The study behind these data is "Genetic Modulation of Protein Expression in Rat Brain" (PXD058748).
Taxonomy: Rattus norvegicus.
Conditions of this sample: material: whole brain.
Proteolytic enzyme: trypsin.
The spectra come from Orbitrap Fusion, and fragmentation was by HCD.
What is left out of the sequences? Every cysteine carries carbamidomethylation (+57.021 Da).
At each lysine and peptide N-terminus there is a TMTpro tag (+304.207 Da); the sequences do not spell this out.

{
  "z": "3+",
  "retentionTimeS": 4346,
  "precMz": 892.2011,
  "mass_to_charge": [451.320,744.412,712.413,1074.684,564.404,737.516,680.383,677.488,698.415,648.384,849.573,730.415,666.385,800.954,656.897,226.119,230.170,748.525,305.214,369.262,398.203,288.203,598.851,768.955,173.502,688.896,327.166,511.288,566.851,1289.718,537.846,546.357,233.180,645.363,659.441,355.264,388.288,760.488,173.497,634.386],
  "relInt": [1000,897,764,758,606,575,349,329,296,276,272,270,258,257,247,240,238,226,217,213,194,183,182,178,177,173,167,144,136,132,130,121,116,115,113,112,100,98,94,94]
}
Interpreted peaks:
  451.320 y1
  564.404 y2
  677.488 y3
  748.525 y4
  849.573 y5
  1074.684 y7
  537.846 y7++
  737.516 b1
  369.262 b1++
  598.851 b5++
  680.383 b6++
  744.412 b7++
  800.954 b8++
  226.119 int PQ
  327.166 int PQT
  398.203 int PQTA
  511.288 int PQTAL
  305.214 cleaved tag
Possible peptides:
- KPM(ox)TNYQIPQTALLK	almost certain
Mods: oxidation on M3; Formula: C103[13C]21H207N23[15N]6O32S; Calculated monoisotopic mass: 2673.5709 Da; Error: +3.9 ppm; Cleavages seen: 10 of 14; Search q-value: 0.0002; Species: Rattus norvegicus; Observed mass: 2673.581 Da; Residues the ladder does not order: P2-N5, P9-Q10